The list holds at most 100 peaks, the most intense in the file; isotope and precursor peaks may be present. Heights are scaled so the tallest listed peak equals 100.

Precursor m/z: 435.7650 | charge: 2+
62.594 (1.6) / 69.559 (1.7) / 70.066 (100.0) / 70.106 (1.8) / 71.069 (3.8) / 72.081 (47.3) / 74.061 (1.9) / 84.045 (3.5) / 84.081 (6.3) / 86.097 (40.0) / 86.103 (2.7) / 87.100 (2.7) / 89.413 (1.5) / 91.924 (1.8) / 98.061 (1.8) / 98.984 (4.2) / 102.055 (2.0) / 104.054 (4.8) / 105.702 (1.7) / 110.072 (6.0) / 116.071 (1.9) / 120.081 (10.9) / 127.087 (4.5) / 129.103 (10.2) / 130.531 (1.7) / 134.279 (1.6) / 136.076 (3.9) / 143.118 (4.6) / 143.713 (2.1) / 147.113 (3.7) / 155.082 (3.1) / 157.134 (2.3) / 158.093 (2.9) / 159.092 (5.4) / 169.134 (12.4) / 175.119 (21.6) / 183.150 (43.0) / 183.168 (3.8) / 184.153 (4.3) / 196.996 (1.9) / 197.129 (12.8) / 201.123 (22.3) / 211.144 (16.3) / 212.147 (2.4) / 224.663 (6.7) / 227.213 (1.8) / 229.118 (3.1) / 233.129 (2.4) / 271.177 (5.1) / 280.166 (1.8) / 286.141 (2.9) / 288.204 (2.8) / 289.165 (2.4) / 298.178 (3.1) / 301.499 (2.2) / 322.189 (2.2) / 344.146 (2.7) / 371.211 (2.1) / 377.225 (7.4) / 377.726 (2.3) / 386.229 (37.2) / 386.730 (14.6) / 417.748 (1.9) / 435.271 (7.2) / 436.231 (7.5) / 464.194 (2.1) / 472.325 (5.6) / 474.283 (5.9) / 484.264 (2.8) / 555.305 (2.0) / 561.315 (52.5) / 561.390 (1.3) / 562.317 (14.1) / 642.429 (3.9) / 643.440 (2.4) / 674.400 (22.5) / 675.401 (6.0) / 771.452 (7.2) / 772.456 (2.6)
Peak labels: 175.12 [y1], 288.20 [y2], 474.28 [y3], 561.32 [y4], 674.40 [y5], 771.45 [y6], 386.23 [y6++], 197.13 [b2], 158.09 [y1-NH3], 271.18 [y2-NH3], 377.23 [y6-H2O++], 169.13 [a2], 183.15 [internal-PL-CO], 201.12 [internal-LS], 211.14 [internal-PL], 280.17 [internal-PLS-H2O], 298.18 [internal-PLS], 70.07 [Imm-P], 72.08 [Imm-V], 86.10 [Imm-L/I], 159.09 [Imm-W], 71.07 [Imm-P isotope], 87.10 [Imm-L/I isotope], 184.15 [internal-PL-CO isotope], 212.15 [internal-PL isotope], 377.73 [y6-H2O++ isotope], 386.73 [y6++ isotope], 562.32 [y4 isotope], 675.40 [y5 isotope], 772.46 [y6 isotope]
First choice: VPLSWLR
ID confidence: 99%
Modifications: none
Elemental formula: C42H67N11O9
Calculated monoisotopic mass: 869.5123 Da
Error: +3.6 ppm
Matched intensity: 76%
Bond coverage: 6 of 6
Protein: Phenylalanine--tRNA ligase beta subunit (pheT, A0ABY6I5A8)
Taxon: Streptomyces peucetius
Stretches of unproven order: none

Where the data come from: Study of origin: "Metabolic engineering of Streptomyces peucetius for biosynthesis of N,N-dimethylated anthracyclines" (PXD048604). Sample source (organism): Streptomyces peucetius subsp. caesius. The proteins underwent trypsin digestion. These are HCD spectra acquired on Q Exactive HF.